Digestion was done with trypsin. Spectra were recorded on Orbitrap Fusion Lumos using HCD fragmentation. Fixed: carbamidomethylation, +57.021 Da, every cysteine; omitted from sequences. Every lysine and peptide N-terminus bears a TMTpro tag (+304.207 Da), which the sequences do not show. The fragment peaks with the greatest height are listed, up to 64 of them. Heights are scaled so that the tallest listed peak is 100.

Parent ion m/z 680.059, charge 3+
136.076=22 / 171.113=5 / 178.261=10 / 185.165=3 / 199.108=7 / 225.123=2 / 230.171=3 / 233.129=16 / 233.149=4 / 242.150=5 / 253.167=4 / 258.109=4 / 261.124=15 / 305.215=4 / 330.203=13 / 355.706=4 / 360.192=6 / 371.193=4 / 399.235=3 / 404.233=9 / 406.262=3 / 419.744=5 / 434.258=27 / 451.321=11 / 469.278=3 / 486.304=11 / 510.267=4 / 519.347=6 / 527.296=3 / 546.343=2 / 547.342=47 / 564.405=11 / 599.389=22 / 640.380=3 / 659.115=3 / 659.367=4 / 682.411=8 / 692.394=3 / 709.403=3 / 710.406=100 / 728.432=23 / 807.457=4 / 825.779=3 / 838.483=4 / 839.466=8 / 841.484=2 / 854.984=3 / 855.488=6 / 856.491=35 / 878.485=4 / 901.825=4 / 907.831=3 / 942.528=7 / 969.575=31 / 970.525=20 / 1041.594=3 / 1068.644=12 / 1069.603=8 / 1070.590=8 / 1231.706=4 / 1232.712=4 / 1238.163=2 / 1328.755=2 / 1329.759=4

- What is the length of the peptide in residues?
  14 residues in total.

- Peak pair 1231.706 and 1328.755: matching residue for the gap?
  It works out to 97.049, which fits proline (P) (residue mass 97.053).

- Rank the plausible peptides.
  EIYPYVIQELRPTL, 99%

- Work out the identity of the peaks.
  y2 233.149, y3 330.203, y4 486.304, y5 599.389, y6 728.432, y7 856.491, y8 969.575, y9 1068.644, y10 1231.706, y11 1328.755, b1 434.258, b2 547.342, b3 710.406, b4 807.457, b5 970.525, b11 2+ 854.984, y4-NH3 469.278, y7-H2O 838.483, y7-NH3 839.466, y7-H2O 2+ 419.744, b3-H2O 692.394, a1 406.262, a2 519.347, a3 682.411, a5 942.528, int PT-CO 171.113, int PT 199.108, int YP-CO 233.129, int IQ 242.150, int QE 258.109, int YP 261.124, int PYV 360.192, int IQE 371.193, int ELR 399.235, int QELR 527.296, Y immonium 136.076, intact tag 305.215, b11 2+ M+1 855.488, y10 M+1 1232.712, y11 M+1 1329.759

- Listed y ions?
  y2, y3, y4, y5, y6, y7, y8, y9, y10 and y11.

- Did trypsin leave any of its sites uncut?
  None were missed.